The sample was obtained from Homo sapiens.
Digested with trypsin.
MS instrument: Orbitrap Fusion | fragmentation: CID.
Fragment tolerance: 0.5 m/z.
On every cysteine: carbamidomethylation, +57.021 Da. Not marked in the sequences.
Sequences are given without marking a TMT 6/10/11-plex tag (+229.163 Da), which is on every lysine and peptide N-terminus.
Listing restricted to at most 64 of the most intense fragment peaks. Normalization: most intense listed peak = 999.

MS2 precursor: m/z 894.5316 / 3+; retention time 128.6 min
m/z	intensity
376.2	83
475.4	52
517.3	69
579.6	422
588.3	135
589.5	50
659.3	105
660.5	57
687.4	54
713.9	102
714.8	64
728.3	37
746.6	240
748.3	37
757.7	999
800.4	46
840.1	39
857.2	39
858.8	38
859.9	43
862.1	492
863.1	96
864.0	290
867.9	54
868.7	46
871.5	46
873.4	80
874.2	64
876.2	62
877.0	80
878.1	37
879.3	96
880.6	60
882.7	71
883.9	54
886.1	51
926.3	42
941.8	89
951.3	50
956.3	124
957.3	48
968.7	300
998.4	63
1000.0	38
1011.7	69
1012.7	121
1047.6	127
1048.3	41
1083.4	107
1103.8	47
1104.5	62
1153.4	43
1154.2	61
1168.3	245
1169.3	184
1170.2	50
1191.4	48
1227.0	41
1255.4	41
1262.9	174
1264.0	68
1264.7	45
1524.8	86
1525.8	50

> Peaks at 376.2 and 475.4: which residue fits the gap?
Observed 99.2, residue mass 99.1, matched to valine (V).

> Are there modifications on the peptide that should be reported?
No modification to report.

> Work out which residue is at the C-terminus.
That is lysine (K).

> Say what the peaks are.
y1 376.2 | y2 475.4 | y4 687.4 | y6^2+ 579.6 | y9^2+ 713.9 | y10^2+ 757.7 | y12^2+ 864.0 | y14^2+ 968.7 | y17^2+ 1083.4 | y19^2+ 1191.4 | b3 517.3 | b5 659.3 | b8 956.3 | b11 1255.4 | b14 1524.8 | b15^2+ 941.8 | b6-H2O 728.3 | y3 or b4 588.3 | y16^2+ or b17^2+ 1047.6 | b5 iso1 660.5 | b8 iso1 957.3 | b14 iso1 1525.8

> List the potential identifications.
ASEAASPLPDSPGDKLVIVK - very strong, 99%

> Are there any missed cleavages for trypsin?
1, located after K15.